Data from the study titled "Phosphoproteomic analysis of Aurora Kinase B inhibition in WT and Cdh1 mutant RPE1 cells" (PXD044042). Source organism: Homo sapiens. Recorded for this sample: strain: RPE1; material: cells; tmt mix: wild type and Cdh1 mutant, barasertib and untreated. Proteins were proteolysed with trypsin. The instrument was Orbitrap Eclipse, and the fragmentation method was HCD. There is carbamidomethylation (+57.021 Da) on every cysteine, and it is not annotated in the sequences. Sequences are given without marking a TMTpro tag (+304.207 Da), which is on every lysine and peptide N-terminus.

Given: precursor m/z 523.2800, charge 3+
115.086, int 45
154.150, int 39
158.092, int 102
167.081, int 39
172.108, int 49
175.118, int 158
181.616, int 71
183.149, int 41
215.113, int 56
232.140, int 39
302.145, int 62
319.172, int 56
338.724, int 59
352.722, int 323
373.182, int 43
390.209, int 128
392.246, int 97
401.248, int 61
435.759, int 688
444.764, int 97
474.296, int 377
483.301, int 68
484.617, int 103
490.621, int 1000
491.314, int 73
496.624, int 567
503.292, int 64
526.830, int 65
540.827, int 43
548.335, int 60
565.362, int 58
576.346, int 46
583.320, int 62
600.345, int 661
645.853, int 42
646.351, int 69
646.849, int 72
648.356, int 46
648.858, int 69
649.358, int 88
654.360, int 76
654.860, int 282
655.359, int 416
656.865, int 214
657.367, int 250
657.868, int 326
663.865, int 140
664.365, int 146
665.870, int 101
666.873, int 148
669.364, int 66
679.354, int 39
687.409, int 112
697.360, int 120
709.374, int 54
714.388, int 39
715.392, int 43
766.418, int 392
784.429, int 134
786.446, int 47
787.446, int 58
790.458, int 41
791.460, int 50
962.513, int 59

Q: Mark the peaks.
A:
175.118 → y1 +R
232.140 → y2 +G
319.172 → y3 +S
390.209 → y4 +A
503.292 → y5 +L
600.345 → y6 +P
392.246 → b1 +S
491.314 → b2 +V
548.335 → b3 +G
352.722 → b4++ +R
401.248 → b5++ +P
697.360 → b11++
158.092 → y1-NH3
215.113 → y2-NH3
302.145 → y3-NH3
373.182 → y4-NH3
583.320 → y6-NH3
669.364 → y7-H3PO4
766.418 → y8-H3PO4
687.409 → b4-NH3
435.759 → b6-H3PO4++
540.827 → b8-H3PO4++
576.346 → b9-H3PO4++
490.621 → prec-H3PO4+++

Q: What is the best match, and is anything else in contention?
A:
1. SVGRPS(ph)PLASGR (99%)